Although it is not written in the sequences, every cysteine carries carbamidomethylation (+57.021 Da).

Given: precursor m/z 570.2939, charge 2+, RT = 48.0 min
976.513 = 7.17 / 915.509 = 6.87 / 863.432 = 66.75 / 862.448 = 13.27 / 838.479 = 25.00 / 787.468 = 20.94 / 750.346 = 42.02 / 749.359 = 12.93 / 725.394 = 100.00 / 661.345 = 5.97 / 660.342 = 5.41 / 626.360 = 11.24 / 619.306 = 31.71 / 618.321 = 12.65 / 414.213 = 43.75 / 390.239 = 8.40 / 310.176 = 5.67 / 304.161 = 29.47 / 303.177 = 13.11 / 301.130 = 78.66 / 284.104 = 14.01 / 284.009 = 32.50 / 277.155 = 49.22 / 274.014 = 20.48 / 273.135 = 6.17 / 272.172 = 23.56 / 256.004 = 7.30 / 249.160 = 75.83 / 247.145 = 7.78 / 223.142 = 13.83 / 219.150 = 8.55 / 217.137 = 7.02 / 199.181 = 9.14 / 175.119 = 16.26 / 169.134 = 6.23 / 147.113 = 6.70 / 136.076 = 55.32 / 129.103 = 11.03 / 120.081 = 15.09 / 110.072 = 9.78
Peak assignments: y1 175.12, y2 304.16, y5 619.31, y6 750.35, y7 863.43, y8 976.51, b2 277.16, b3 390.24, a2 249.16, imm(Y) 136.08
Suggested sequence: YLLMSIDQ[Deamidated]R
Posterior probability: 0.99
Chemical formula: C50H82N12O16S | Precursor error: +3.5 ppm | Share of listed intensity explained: 41% | Bonds covered: 6 of 8 | Precursor neutral mass: 1138.573 Da | Stretches of unproven order: S5-D7

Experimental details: The sample was obtained from Homo sapiens. Cleavage enzyme: trypsin. Tandem mass spectra were obtained by HCD.